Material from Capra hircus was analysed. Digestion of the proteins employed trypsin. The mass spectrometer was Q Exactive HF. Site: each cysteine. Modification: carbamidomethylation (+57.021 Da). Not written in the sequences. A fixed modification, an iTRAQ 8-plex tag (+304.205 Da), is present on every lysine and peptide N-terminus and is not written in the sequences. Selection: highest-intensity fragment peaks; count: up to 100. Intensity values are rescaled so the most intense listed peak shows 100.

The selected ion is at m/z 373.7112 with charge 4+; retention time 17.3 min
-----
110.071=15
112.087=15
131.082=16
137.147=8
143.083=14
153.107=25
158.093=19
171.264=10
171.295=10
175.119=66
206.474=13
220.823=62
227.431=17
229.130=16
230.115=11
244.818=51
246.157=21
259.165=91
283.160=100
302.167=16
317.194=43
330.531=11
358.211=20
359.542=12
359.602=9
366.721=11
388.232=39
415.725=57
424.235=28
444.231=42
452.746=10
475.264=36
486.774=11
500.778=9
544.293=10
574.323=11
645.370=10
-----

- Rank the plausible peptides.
  RRDDGLSAAAR
Conf.: 0.99

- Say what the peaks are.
  immonium R-NH3 at 112.087; int AA at 143.083; y1-NH3 at 158.093; y1 at 175.119; b2³⁺ at 206.474; y2-NH3 at 229.130; int SAA at 230.115; b3³⁺ at 244.818; y2 at 246.157; b4³⁺ at 283.160; b5³⁺ at 302.167; y3 at 317.194; b3-NH3²⁺ at 358.211; b3²⁺ at 366.721; y4 at 388.232; b4-NH3²⁺ at 415.725; b4²⁺ at 424.235; b5-NH3²⁺ at 444.231; b5²⁺ at 452.746; y5 at 475.264; b6-NH3²⁺ at 500.778; b7-NH3²⁺ at 544.293; y7 at 645.370

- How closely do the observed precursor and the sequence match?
  Calculated m/z 373.7128 implies an error of -4.2 ppm.

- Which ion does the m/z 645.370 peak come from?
  m/z 645.370 is y7: the last 7 residues (GLSAAAR), charge 1+.